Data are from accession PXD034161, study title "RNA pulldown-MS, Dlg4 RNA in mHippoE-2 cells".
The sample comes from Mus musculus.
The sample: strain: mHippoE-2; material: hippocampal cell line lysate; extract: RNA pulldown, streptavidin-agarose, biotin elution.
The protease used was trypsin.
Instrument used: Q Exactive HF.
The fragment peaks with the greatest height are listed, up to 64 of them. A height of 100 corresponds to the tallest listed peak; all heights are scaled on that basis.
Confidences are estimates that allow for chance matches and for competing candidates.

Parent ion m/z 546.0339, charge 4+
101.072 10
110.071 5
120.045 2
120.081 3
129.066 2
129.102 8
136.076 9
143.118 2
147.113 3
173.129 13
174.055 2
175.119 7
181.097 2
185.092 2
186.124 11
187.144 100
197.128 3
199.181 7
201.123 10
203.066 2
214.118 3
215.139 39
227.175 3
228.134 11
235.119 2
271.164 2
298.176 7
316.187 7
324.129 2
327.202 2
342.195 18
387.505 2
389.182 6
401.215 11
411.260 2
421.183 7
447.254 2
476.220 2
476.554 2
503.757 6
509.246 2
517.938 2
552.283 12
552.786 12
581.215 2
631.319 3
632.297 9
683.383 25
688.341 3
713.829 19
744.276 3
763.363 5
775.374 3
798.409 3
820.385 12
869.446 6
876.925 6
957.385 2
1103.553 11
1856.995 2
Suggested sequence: TLTLINVYC(cam)PHADPGKPER 99%
Molecular formula: C96H153N27O29S
Monoisotopic mass: 2180.1048 Da
Backbone bonds with an ion: 14 of 18
Protein: DNA-(apurinic or apyrimidinic site) endonuclease 2 (Apex2, Q68G58)
Taxon: Mus musculus
Measured neutral mass: 2180.106 Da
Residues whose order the peaks leave open: T1-L2, P14-K16, P17-E18
Fragment annotation: 110.07 [Imm-H], 136.08 [Imm-Y], 175.12 [y1], 186.12 [internal GK], 187.14 [a2], 197.13 [b2-H2O], 199.18 [internal LI-CO], 214.12 [internal NV], 215.14 [b2], 227.18 [internal LI], 228.13 [internal IN], 235.12 [internal PH], 298.18 [b3-H2O], 316.19 [b3], 324.13 [internal HAD], 327.20 [internal INV], 342.20 [y6(2+)], 401.22 [y3], 411.26 [b4-H2O], 421.18 [internal PHAD], 476.22 [y12(3+)], 476.55 [y12(3+) isotope], 503.76 [y9(2+)], 509.25 [y13(3+)], 552.28 [y10(2+)], 552.79 [y10(2+) isotope], 632.30 [y11(2+)], 683.38 [y6], 713.83 [y12(2+)], 763.36 [y13(2+)], 798.41 [y7], 820.39 [y14(2+)], 869.45 [y8], 876.93 [y15(2+)], 1103.55 [y10]